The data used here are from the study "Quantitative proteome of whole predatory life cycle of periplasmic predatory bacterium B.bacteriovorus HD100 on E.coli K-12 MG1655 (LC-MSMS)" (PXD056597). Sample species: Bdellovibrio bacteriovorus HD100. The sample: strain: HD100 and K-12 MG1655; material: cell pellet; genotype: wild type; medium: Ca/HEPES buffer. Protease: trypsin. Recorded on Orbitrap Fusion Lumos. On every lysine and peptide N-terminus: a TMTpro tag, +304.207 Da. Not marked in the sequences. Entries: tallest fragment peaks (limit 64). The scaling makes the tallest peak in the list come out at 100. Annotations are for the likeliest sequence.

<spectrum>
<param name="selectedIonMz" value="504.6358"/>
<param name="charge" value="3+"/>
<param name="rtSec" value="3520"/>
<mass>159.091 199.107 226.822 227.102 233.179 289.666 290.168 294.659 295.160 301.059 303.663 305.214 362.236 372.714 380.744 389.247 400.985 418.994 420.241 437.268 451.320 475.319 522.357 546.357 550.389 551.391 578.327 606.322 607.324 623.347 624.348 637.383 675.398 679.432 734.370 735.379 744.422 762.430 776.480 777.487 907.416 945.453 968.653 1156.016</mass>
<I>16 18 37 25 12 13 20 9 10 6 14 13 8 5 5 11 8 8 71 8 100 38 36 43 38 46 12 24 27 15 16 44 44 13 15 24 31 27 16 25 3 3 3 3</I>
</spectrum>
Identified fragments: y1 +K 451.320, y2 +A 522.357, y3 +D 637.383, b1 +G 362.236, b2 +L 475.319, b3 +A 546.357, b4 +E 675.398, b5 +S 762.430, b5-H2O 744.422, intact tag 305.214
Rank 1: GLAESIDAK
Probability correct: 0.80
Close rivals: GLAESLDAK 0.20
I/L variants: identical fragment masses.
Precursor neutral mass: 1510.886 Da